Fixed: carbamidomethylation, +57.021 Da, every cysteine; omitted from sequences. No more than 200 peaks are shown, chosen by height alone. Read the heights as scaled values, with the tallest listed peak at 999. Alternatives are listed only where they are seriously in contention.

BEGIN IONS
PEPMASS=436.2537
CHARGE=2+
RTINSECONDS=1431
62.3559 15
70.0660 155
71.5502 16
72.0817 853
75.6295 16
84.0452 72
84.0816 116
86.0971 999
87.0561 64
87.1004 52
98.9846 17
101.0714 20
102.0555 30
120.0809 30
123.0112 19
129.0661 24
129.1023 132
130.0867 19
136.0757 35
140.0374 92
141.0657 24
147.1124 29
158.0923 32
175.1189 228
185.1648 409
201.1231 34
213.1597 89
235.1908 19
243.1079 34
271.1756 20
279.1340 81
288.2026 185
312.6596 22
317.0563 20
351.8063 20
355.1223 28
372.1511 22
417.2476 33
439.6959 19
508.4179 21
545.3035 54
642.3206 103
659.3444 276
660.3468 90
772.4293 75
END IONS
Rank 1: VLNQELR (0.99)
Modified residues: none | Elemental formula: C37H66N12O12 | Precursor error: +0.6 ppm | Bond coverage: 6 of 6 | Neutral mass: 870.493 Da
Ion assignments: 72.08: immonium V, 84.05: immonium E-18, 86.10: immonium L/I, 87.06: immonium N, 87.10: immonium L/I 13C, 101.07: immonium Q, 102.06: immonium E, 158.09: y1-17, 175.12: y1, 185.16: a2, 213.16: b2, 243.11: internal-NQ, 271.18: y2-17, 288.20: y2, 372.15: internal-NQE, 417.25: y3, 545.30: y4, 642.32: y5-17, 659.34: y5, 660.35: y5 13C, 772.43: y6

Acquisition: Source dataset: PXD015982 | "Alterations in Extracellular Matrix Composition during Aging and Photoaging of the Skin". The sample comes from Homo sapiens. Recorded for this sample: material: skin, hip; extract: cellular fraction (NaCl/CHAPS). Proteolysis: trypsin. The instrument used was LTQ Orbitrap Velos.